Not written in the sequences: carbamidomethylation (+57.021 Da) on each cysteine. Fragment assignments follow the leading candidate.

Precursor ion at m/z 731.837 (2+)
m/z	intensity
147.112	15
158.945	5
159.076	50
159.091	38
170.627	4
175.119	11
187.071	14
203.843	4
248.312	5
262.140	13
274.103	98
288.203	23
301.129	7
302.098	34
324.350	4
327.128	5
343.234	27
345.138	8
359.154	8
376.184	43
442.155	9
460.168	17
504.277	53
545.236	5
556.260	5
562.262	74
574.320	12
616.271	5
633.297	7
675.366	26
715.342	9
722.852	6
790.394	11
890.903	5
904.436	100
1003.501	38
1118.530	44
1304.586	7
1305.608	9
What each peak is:
m/z 147.112: y1+ +K
m/z 343.234: y3+ +PV
m/z 574.320: y6+ +GSS
m/z 675.366: y7+ +T
m/z 790.394: y8+ +D
m/z 904.436: y9+ +N
m/z 1003.501: y10+ +V
m/z 1118.530: y11+ +D
m/z 1304.586: y13+ +DA
m/z 159.076: b2+ +SA
m/z 274.103: b3+ +D
m/z 345.138: b4+ +A
m/z 460.168: b5+ +D
m/z 327.128: b4-H2O+
m/z 442.155: b5-H2O+
m/z 187.071: int. AD
m/z 302.098: int. DAD
Proposed sequence: SADADVNDTGSSPVK
Assignment confidence: secure, 99%
Modified residues: none; Protein match: High mobility group protein hmg-12 (hmg-12, G5EDQ2); Location: 106-120; Peptide ends: one end was not made by the enzyme

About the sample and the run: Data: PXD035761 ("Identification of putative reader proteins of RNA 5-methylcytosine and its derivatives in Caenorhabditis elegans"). Species sampled: Caenorhabditis elegans. The sample: material: whole worm lysate, RNA bait pulldown; time: gravid adult; medium: NGM plates with E. coli HB101. Proteolysis was carried out with trypsin. Recorded on Q Exactive. Note that fragments of known charge are reported as if singly charged.